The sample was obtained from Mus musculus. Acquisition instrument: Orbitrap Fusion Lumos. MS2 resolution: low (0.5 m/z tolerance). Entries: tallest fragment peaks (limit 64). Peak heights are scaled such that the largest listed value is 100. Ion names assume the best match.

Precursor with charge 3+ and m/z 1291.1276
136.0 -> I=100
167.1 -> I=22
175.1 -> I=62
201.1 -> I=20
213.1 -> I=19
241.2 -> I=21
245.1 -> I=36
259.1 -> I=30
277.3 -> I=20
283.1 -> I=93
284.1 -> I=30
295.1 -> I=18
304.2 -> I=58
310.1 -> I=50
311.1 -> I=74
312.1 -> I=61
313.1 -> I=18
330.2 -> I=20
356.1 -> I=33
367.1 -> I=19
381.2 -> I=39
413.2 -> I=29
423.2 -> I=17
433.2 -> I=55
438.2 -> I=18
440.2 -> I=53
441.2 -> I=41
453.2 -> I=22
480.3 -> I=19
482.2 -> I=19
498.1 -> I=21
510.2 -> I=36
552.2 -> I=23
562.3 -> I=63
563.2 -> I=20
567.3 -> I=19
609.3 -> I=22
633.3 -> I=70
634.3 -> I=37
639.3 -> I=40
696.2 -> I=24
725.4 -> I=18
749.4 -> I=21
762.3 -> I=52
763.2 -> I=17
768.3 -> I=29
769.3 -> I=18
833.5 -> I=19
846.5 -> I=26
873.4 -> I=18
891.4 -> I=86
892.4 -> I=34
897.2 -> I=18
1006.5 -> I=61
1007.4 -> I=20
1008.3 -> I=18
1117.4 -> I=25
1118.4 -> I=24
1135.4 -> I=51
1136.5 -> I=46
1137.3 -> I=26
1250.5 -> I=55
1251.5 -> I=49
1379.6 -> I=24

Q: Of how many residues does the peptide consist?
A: 33 amino acid residues.

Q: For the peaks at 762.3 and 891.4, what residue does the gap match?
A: Difference 129.1, in line with glutamate (E) (residue mass 129.0).

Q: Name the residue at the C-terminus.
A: R (arginine).

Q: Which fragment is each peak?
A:
mz,ion
136.0,imm(Y)
283.1,a2
891.4,y7
311.1,b2
633.3,y5
562.3,y4
175.1,y1
1006.5,y8
304.2,y2
433.2,y3
1250.5,y10
440.2,b3
762.3,y6
1135.4,y9
1251.5,y10 13C
1136.5,y9 13C
634.3,y5 13C
892.4,y7 13C
1117.4,y9-H2O
1379.6,y11
1007.4,y8 13C
563.2,y4 13C
873.4,y7-H2O
725.4,b6
763.2,y6 13C

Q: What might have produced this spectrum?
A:
1. YFEMGPPDAEEEEGS[+79.9663]GQGEEDEEDEDEEAEEER (confidence 0.99)

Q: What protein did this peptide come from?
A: Nischarin (Nisch, Q80TM9), residues 655 to 687.

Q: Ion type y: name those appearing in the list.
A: y1, y2, y3, y4, y5, y6, y7, y8, y9, y10 and y11.